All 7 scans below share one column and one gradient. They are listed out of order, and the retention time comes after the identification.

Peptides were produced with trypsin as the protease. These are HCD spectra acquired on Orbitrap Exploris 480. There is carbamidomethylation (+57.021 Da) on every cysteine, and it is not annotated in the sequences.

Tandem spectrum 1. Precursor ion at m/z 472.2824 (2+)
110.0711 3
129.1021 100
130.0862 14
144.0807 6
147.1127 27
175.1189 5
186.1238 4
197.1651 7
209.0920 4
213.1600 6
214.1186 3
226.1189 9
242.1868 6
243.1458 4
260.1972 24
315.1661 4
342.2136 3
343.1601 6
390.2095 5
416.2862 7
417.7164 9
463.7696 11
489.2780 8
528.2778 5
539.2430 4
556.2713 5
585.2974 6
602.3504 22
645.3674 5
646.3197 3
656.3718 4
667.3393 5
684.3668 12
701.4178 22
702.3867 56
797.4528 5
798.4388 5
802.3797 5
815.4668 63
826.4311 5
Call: KNVGEGVLK
Chance of being right: 0.99
Fragment ions: 129.1021 y1-H2O; 130.0862 y1-NH3; 147.1127 y1; 186.1238 int. NV-CO; 213.1600 int. VL; 214.1186 int. NV; 226.1189 b2-NH3; 243.1458 b2; 260.1972 y2; 342.2136 b3; 343.1601 int. VGEG; 416.2862 y4; 463.7696 precursor-NH3²⁺; 528.2778 b5; 585.2974 b6; 602.3504 y6; 656.3718 a7; 667.3393 b7-NH3; 684.3668 b7; 701.4178 y7; 797.4528 b8; 798.4388 y8-NH3; 815.4668 y8
Likely also present: KLGGVVGASR, 2+, precursor 472.29. Ions: 175.1189 y1; 242.1868 b2; 390.2095 y4; 489.2780 y5; 645.3674 y7; 702.3867 y8
RT: 36.8 min

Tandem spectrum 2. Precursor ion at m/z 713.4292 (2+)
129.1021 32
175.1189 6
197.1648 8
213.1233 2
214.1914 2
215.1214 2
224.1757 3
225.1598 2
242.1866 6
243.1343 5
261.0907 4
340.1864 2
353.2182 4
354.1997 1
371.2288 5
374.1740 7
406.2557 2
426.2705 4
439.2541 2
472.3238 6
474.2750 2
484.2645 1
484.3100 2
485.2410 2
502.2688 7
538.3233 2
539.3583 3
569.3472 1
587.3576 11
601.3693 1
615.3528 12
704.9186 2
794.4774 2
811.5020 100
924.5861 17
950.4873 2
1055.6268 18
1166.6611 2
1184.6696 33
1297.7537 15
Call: KLEMIPLEVVVR
Chance of being right: 0.99
Fragment ions: 175.1189 y1; 214.1914 a2; 224.1757 b2-H2O; 225.1598 b2-NH3; 242.1866 b2; 243.1343 int. LE; 261.0907 int. EM; 340.1864 int. PLE; 353.2182 b3-H2O; 354.1997 b3-NH3; 371.2288 b3; 374.1740 int. LEM; 406.2557 y7²⁺; 439.2541 int. PLEV; 472.3238 y4; 474.2750 a4; 485.2410 b4-NH3; 502.2688 b4; 538.3233 int. PLEVV; 587.3576 a5; 601.3693 y5; 615.3528 b5; 704.9186 precursor-NH3²⁺; 794.4774 y7-NH3; 811.5020 y7; 924.5861 y8; 1055.6268 y9; 1166.6611 y10-H2O; 1184.6696 y10; 1297.7537 y11
RT: 66.8 min

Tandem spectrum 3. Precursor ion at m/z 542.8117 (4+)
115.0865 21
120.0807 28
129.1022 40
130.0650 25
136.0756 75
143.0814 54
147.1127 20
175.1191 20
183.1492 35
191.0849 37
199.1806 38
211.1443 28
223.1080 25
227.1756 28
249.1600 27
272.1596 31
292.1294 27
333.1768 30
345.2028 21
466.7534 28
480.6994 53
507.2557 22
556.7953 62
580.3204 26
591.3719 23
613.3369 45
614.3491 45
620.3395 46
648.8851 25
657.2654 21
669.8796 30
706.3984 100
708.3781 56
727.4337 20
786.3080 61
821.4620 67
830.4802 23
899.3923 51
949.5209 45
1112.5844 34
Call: SYKQLPLLLYQIQNKYR
Chance of being right: 0.99
Fragment ions: 136.0756 imm(Y); 175.1191 y1; 183.1492 int. LP-CO; 199.1806 int. LL-CO; 211.1443 int. LP; 223.1080 a2; 227.1756 int. LL; 292.1294 int. YQ; 466.7534 y7-NH3²⁺; 507.2557 b4; 556.7953 y8²⁺; 580.3204 y4; 613.3369 y9²⁺; 620.3395 b5; 669.8796 y10²⁺; 708.3781 y5; 821.4620 y6; 830.4802 b7; 949.5209 y7; 1112.5844 y8
RT: 64.6 min

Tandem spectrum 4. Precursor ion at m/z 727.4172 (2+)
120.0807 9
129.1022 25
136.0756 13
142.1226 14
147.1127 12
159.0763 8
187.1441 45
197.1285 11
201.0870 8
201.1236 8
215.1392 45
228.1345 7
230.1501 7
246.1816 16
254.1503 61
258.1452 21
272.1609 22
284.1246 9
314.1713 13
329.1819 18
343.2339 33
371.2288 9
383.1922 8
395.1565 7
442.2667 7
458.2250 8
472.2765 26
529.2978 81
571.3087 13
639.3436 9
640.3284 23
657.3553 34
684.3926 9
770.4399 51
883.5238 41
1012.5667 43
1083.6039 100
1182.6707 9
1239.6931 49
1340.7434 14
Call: ITGVAELLQGPEVK
Chance of being right: 0.99
Fragment ions: 129.1022 y1-H2O; 147.1127 y1; 159.0763 int. TG; 187.1441 a2; 197.1285 b2-H2O; 201.0870 int. AE; 215.1392 b2; 228.1345 int. GVA; 246.1816 y2; 254.1503 b3-H2O; 258.1452 int. TGV; 272.1609 b3; 284.1246 int. GPE; 314.1713 int. AEL; 329.1819 int. TGVA; 343.2339 a4; 371.2288 b4; 383.1922 int. GPEV; 442.2667 b5; 472.2765 y4; 529.2978 y5; 571.3087 b6; 639.3436 y6-H2O; 640.3284 y6-NH3; 657.3553 y6; 684.3926 b7; 770.4399 y7; 883.5238 y8; 1012.5667 y9; 1083.6039 y10; 1182.6707 y11; 1239.6931 y12; 1340.7434 y13
RT: 64.7 min

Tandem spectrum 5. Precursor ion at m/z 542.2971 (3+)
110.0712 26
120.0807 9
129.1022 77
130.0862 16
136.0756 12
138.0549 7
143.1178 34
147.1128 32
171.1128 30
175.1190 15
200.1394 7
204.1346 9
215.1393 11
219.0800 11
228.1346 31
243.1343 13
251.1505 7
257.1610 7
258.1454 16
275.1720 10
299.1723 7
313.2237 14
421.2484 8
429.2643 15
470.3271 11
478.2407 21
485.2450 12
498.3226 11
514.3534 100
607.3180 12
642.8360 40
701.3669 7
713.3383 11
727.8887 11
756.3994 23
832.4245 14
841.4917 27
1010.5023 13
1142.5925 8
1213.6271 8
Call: LGGIAANSNRPAVEQK
Chance of being right: 0.99
Fragment ions: 129.1022 y1-H2O; 130.0862 y1-NH3; 143.1178 a2; 147.1128 y1; 171.1128 b2; 200.1394 a3; 228.1346 b3; 257.1610 y2-H2O; 258.1454 y2-NH3; 275.1720 y2; 299.1723 int. GGIA; 607.3180 y11²⁺; 642.8360 y12²⁺; 727.8887 y14²⁺; 756.3994 y15²⁺; 1142.5925 y10; 1213.6271 y11
RT: 41.6 min

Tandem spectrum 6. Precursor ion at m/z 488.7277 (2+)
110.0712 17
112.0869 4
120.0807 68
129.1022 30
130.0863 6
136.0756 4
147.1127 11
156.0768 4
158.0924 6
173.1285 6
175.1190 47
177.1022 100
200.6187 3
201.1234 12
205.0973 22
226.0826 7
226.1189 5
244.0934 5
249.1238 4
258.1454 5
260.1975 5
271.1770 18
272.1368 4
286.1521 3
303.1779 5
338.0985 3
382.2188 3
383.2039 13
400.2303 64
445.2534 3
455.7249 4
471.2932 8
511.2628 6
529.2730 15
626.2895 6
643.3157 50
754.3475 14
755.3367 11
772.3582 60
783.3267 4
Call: GFENEPQR
Chance of being right: 0.99
Fragment ions: 112.0869 imm(R-NH3); 120.0807 imm(F); 158.0924 y1-NH3; 175.1190 y1; 177.1022 a2; 205.0973 b2; 226.0826 int. EN-H2O; 226.1189 int. PQ; 244.0934 int. EN; 286.1521 y2-NH3; 303.1779 y2; 382.2188 y3-H2O; 383.2039 y3-NH3; 400.2303 y3; 511.2628 y4-H2O; 529.2730 y4; 626.2895 y5-NH3; 643.3157 y5; 754.3475 y6-H2O; 755.3367 y6-NH3; 772.3582 y6
RT: 36.4 min

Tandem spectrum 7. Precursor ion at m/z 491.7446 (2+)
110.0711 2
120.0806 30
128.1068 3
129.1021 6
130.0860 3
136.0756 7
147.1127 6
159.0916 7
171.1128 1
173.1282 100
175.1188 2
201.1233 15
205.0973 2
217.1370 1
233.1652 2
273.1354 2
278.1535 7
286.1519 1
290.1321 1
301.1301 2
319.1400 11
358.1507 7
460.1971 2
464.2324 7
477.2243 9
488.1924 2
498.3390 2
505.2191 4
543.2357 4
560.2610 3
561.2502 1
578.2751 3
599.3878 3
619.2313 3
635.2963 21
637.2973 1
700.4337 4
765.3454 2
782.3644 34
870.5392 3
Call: SLFGNWMK
Chance of being right: 0.99
Fragment ions: 120.0806 imm(F); 129.1021 y1-H2O; 130.0860 y1-NH3; 147.1127 y1; 159.0916 imm(W); 173.1282 a2; 201.1233 b2; 205.0973 int. FG; 273.1354 int. NW-CO; 278.1535 y2; 301.1301 int. NW; 319.1400 int. FGN; 358.1507 int. GNW; 464.2324 y3; 505.2191 int. FGNW; 560.2610 y4-H2O; 561.2502 y4-NH3; 578.2751 y4; 635.2963 y5; 765.3454 y6-NH3; 782.3644 y6
RT: 65.1 min